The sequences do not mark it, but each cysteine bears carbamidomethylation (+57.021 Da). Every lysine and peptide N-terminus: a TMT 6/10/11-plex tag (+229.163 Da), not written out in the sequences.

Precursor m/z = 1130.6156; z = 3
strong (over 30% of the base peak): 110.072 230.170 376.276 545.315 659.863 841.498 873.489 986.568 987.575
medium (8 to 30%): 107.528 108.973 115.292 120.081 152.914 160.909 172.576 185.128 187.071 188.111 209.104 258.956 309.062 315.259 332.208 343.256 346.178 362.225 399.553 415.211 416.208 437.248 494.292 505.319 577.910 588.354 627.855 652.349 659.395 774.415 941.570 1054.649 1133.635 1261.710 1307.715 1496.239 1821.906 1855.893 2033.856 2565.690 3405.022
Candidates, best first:
  LSDQTVLFQGAGEAALGIAHLVVM[Oxidation]AM[Oxidation]EK	90%
Elemental formula: C144[13C]8H251N35[15N]2O45S2; Monoisotopic mass: 3388.8140 Da; Precursor error: +3.2 ppm; Bonds covered: 11 of 27; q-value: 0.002; Observed mass: 3388.825 Da
Peak assignments:
  110.072 H immonium
  120.081 F immonium
  185.128 internal AL
  187.071 internal GE
  209.104 internal AH
  230.170 cleaved tag
  315.259 a1
  343.256 b1
  346.178 internal VVM[Oxidation]
  376.276 y1
  505.319 y2
  545.315 b3
  588.354 y3-CH4SO
  627.855 y9-CH4SO²⁺
  652.349 y3
  659.395 y4-CH4SO
  659.863 y9²⁺
  774.415 b5
  873.489 b6
  986.568 b7
  987.575 b7+i
  1133.635 b8
  1261.710 b9

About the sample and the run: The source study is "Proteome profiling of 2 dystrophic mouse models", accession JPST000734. The specimen is from Mus musculus. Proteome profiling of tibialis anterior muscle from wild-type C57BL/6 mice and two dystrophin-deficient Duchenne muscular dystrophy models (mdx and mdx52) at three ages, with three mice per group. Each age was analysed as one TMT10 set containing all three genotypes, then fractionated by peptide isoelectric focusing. Protease used: trypsin. The peptide ions were fragmented by HCD; the mass spectrometer was Q Exactive.